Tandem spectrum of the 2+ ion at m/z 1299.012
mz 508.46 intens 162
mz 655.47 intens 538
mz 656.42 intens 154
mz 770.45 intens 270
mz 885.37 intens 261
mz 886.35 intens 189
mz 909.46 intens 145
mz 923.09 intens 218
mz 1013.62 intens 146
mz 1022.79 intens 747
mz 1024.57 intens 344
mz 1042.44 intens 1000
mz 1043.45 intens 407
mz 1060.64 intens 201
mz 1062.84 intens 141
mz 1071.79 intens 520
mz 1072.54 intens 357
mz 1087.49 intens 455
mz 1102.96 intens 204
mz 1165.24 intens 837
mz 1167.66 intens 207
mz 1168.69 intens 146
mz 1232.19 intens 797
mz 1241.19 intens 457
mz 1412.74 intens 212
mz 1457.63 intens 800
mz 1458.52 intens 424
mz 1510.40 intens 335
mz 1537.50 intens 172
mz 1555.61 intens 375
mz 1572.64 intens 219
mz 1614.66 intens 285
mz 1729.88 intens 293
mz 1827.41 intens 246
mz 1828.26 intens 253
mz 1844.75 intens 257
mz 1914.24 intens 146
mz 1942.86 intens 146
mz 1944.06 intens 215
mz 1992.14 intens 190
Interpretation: GLGEVGGGGGGEDGS(ph)EDSDDDFFTLK
ID confidence: fairly high, 85%
Other candidates: GLGEVGGGGGGEDGSEDS(ph)DDDFFTLK [very low, 5%]
Elemental formula: C104H154N27O49P
Theoretical neutral mass: 2596.0126 Da
Matched intensity: 73%
Bonds covered: 6 of 25
Observed mass: 2596.009 Da
Residues the ladder does not order: G1-D13, G14-D17, S18-D19, F23-K26
Ions assigned under the best match: {"1042.44": "b13", "1165.24": "y24-H3PO4^2", "1457.63": "y13-H3PO4", "1022.79": "y21-H3PO4^2", "655.47": "y5", "1071.79": "y21^2 or y22-H3PO4^2", "1087.49": "y9", "1458.52": "y13-H3PO4 M+1", "1043.45": "b13 M+1", "1555.61": "y13", "1024.57": "b13-H2O", "1510.40": "b17", "1729.88": "b20-H3PO4", "1614.66": "b19-H3PO4", "770.45": "y6", "885.37": "y7", "1844.75": "b21-H3PO4", "1828.26": "b20 M+1", "1827.41": "b20", "1572.64": "y14-H3PO4", "1412.74": "b17-H3PO4", "886.35": "y7 M+1", "1537.50": "y13-H2O", "508.46": "y4", "1942.86": "b21", "909.46": "b12-H2O"}

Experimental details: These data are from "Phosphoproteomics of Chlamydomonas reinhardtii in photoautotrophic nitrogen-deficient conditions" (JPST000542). Phosphopeptide-enriched digests of Chlamydomonas cells analysed by LC-MS/MS on an LTQ Orbitrap. Sample details: organism: Chlamydomonas reinhardtii; material: cells; genotype: tar1-1 mutant; medium: photoautotrophic, nitrogen-deficient, air with 5% CO2. Digestion was done with trypsin. MS instrument: LTQ Orbitrap. Low-resolution MS/MS; allow 0.5 m/z on fragment masses.